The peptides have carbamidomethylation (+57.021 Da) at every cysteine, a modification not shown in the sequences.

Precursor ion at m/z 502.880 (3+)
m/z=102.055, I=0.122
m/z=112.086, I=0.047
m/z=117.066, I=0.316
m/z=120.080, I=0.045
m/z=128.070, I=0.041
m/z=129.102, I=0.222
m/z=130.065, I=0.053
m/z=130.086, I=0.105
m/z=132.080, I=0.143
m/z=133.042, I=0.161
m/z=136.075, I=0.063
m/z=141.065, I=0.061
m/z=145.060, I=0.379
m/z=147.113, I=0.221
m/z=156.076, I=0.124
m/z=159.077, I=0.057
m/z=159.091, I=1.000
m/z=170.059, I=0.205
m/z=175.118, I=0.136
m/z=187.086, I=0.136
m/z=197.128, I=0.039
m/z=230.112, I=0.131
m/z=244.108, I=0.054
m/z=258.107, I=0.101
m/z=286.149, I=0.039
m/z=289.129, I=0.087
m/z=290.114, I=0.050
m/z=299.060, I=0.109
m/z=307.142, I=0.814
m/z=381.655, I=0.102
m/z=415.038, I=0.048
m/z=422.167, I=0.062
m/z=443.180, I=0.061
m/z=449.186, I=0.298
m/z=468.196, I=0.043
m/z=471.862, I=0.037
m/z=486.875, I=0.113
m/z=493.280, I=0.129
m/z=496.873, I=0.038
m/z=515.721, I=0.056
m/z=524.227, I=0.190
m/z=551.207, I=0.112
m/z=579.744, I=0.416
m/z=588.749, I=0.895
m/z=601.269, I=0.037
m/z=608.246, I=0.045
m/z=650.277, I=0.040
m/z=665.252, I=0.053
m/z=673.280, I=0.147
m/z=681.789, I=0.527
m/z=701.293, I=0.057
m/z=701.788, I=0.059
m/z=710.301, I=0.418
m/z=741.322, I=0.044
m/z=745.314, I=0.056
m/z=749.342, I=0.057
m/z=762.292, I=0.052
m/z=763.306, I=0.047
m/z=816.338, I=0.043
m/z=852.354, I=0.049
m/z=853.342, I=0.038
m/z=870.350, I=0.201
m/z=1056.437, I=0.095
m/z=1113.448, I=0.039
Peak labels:
147.113	y(1) +K
307.142	y(2) +C
422.167	y(3) +D
551.207	y(4) +E
665.252	y(5) +N
381.655	y(6) 2+ +P
524.227	y(8) 2+ +RE
588.749	y(9) 2+ +E
681.789	y(10) 2+ +W
710.301	y(11) 2+ +G
145.060	b(2) +SG
745.314	b(6)
129.102	y(1)-H2O
130.086	y(1)-NH3
290.114	y(2)-NH3
579.744	y(9)-H2O 2+
673.280	y(10)-NH3 2+
701.293	y(11)-H2O 2+
701.788	y(11)-NH3 2+
117.066	a(2)
496.873	precursor-H2O 3+
244.108	GW internal
286.149	ER internal
601.269	WERE internal
102.055	immonium E
112.086	immonium R-NH3
133.042	immonium C(cam)
159.091	immonium W
Interpretation: SGWEREPNEDCK (confidence 99%)
Chemical formula: C61H91N19O24S
Explained intensity: 69%
Cleavages seen: 10 of 11
From protein: Catenin delta-1 (CTNND1, O60716)
Taxon: Homo sapiens
Order not shown by the fragments: R5-E6

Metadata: Sample from Homo sapiens. Sample details: material: colorectal tissue, microdissected cells (FFPE); clinical group: cancer. Fragmented by HCD.